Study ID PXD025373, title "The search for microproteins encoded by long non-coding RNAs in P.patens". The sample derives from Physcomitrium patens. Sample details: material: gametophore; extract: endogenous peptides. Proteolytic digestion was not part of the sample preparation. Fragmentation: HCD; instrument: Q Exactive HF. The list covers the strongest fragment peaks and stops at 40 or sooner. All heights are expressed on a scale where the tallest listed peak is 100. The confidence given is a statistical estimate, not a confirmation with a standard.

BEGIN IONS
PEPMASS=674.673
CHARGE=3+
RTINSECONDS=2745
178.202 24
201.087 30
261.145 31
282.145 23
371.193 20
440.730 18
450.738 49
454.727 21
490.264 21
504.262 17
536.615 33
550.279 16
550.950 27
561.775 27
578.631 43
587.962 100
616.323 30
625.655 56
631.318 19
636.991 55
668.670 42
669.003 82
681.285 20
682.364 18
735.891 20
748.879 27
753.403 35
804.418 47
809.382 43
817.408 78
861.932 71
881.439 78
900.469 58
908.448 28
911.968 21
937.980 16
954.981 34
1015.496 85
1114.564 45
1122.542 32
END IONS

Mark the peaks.
261.145 [y2]; 682.364 [y5]; 753.403 [y6]; 900.469 [y7]; 450.738 [y7^2]; 1015.496 [y8]; 1114.564 [y9]; 735.891 [y12^2]; 804.418 [y13^2]; 861.932 [y14^2]; 954.981 [y16^2]; 636.991 [y16^3]; 201.087 [b2]; 681.285 [b6]; 809.382 [b7]; 908.448 [b8]; 454.727 [b8^2]; 504.262 [b9^2]; 1122.542 [b10]; 561.775 [b10^2]; 748.879 [b13^2]; 817.408 [b14^2]; 881.439 [b15^2]; 937.980 [b16^2]; 371.193 [y3-H2O]; 282.145 [b3-H2O]; 668.670 [p-H2O^3]; 669.003 [p-NH3^3]

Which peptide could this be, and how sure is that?
[Acetyl]-ASVDHEKVVDFARHQLE, 99%